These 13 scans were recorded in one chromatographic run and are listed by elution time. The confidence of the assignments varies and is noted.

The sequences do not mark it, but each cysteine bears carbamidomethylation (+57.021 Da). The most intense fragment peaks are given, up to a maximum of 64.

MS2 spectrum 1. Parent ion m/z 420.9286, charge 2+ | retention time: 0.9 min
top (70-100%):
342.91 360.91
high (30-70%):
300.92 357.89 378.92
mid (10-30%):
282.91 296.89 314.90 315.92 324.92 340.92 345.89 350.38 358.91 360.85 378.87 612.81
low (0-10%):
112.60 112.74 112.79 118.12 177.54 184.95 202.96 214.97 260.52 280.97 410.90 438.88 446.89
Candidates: no confident match

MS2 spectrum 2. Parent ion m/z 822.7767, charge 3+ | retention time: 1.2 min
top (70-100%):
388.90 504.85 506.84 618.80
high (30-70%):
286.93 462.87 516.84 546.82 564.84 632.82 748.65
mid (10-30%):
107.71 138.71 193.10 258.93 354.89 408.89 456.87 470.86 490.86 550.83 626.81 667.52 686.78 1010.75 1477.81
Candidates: none found

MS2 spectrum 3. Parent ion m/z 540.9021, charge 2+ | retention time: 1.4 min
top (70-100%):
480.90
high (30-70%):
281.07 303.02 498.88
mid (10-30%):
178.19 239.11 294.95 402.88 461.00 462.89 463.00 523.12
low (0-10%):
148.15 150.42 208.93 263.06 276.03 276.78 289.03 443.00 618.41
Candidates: unidentified

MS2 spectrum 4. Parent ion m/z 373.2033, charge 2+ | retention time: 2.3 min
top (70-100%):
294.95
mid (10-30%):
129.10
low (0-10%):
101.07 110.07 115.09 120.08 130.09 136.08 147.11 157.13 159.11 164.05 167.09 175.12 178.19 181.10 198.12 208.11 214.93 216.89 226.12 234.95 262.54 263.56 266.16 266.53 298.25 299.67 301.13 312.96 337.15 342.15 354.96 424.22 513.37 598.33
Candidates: unknown

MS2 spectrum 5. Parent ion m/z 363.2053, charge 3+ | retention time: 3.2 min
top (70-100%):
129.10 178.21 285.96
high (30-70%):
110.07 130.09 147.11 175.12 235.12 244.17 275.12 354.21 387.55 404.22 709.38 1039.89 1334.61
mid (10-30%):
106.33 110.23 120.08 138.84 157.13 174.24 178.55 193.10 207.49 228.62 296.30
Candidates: no confident match

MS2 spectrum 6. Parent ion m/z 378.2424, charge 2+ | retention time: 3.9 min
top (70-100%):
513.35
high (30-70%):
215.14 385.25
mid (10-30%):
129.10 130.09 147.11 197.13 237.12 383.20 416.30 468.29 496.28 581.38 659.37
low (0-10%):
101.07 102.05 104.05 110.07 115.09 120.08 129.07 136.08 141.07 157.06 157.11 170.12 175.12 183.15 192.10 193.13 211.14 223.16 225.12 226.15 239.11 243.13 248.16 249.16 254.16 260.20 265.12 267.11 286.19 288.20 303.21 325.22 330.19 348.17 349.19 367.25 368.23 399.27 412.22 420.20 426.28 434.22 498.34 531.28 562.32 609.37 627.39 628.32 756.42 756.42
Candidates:
1. SGLIPIR (confidence 25%)
Fragment assignments: 175.12 = y1, 288.20 = y2, 385.25 = y3, 498.34 = y4, 157.11 = y1-H2O, 367.25 = y3-H2O, 368.23 = y3-NH3

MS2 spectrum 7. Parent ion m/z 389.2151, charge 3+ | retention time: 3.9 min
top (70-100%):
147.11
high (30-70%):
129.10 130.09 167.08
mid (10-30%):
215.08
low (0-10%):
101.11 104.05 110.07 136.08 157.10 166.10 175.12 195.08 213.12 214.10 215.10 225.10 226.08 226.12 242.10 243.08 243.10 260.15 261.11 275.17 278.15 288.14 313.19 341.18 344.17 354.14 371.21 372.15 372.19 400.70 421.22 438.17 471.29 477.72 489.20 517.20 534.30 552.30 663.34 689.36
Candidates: no reliable match

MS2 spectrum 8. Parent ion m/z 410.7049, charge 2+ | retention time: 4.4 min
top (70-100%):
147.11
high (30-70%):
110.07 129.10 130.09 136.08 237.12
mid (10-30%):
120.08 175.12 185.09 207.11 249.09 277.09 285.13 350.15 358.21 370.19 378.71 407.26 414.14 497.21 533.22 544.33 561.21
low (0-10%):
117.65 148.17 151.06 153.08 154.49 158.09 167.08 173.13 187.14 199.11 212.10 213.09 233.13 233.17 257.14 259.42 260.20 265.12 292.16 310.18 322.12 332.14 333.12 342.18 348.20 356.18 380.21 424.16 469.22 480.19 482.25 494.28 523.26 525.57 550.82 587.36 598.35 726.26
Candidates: not identified

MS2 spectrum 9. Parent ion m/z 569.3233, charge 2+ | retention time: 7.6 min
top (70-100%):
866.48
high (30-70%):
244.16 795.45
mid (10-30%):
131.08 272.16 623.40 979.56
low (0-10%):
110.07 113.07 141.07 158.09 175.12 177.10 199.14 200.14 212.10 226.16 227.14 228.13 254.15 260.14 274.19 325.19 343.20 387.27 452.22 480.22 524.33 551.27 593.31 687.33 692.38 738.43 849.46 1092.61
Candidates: unidentified

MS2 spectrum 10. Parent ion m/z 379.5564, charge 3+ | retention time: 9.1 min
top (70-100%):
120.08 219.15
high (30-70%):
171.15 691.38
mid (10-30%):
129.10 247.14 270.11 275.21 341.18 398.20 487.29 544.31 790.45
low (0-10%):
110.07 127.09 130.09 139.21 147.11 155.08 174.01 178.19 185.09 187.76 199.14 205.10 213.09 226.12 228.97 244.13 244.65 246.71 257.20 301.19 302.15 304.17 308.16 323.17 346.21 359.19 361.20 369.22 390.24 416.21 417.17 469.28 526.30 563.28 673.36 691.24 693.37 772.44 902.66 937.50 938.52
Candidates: unassigned

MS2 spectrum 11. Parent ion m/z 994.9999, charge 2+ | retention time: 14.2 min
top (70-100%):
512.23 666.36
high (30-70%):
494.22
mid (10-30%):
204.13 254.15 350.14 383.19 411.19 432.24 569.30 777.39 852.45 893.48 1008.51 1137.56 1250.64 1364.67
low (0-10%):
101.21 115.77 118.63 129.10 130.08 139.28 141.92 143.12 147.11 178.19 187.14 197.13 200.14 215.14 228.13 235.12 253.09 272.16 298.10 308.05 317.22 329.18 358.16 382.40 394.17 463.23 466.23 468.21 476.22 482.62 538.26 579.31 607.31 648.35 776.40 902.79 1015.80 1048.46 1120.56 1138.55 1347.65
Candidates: none found

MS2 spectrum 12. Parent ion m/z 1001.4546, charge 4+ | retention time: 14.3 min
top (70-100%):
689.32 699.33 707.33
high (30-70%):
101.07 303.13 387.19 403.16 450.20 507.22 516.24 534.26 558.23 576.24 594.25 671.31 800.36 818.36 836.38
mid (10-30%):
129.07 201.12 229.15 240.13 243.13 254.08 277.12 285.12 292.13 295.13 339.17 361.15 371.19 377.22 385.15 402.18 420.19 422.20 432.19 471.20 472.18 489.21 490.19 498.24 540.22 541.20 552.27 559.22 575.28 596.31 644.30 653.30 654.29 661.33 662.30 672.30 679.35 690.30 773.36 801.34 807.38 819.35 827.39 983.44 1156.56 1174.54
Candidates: no peptide assigned

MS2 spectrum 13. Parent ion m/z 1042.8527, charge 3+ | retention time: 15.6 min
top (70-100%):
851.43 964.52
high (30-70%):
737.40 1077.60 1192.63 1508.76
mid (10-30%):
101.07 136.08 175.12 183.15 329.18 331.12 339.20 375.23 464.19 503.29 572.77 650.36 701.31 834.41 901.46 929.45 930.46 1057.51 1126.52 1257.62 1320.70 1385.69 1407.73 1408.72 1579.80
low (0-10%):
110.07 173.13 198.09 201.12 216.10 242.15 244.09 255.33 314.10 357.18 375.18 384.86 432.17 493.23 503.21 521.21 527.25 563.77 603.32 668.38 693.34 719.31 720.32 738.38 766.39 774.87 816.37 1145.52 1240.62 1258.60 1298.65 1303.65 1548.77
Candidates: no confident match

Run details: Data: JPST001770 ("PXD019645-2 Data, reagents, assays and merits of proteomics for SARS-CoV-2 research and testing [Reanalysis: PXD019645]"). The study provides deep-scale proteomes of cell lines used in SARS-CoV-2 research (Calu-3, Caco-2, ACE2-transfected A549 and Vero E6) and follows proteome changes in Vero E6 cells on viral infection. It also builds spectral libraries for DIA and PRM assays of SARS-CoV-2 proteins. Digestion: trypsin. Run on Orbitrap Fusion Lumos.